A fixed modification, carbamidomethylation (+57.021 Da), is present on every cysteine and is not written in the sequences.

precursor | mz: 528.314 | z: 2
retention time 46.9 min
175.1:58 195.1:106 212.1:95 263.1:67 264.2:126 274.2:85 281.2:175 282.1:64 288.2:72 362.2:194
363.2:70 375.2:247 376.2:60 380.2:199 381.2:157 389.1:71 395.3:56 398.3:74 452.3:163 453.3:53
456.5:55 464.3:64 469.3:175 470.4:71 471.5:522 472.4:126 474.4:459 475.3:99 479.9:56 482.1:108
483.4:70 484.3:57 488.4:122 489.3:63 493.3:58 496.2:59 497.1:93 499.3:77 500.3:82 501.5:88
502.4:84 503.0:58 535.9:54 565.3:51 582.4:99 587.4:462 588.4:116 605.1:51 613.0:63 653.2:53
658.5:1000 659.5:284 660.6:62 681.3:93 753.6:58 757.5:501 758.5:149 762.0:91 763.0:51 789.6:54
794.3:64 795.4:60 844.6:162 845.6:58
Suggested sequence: NPSVAIVSLR (very strong, 99%)
Modified residues: none
Backbone bonds with an ion: 9 of 9
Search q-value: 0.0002
Organism: Trypanosoma cruzi
Measured neutral mass: 1054.613 Da
Annotation: 658.5 (y(6)) | 471.5 (y(9)^2) | 757.5 (y(7)) | 587.4 (y(5)) | 474.4 (y(4)) | 659.5 (y(6) 13C) | 375.2 (y(3)) | 380.2 (b(4)-18) | 281.2 (b(3)-18) | 469.3 (b(5)) | 452.3 (b(5)-17) | 844.6 (y(8)) | 758.5 (y(7) 13C) | 588.4 (y(5) 13C) | 195.1 (b(2)-17) | 475.3 (y(4) 13C) | 582.4 (b(6)) | 212.1 (b(2)) | 681.3 (b(7)) | 398.3 (b(4)) | 288.2 (y(2)) | 470.4 (b(5) 13C) | 376.2 (y(3) 13C) | 175.1 (y(1)) | 845.6 (y(8) 13C) | 453.3 (b(5)-17 13C) | 565.3 (b(6)-17)

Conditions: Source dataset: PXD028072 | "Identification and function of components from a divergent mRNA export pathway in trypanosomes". This one is from Trypanosoma cruzi Dm28c. Sample details: strain: Dm28c; genotype: wild type. The protease here was trypsin. Analysis was carried out on LTQ Orbitrap XL ETD. Expect fragment mass errors of up to 0.5 m/z.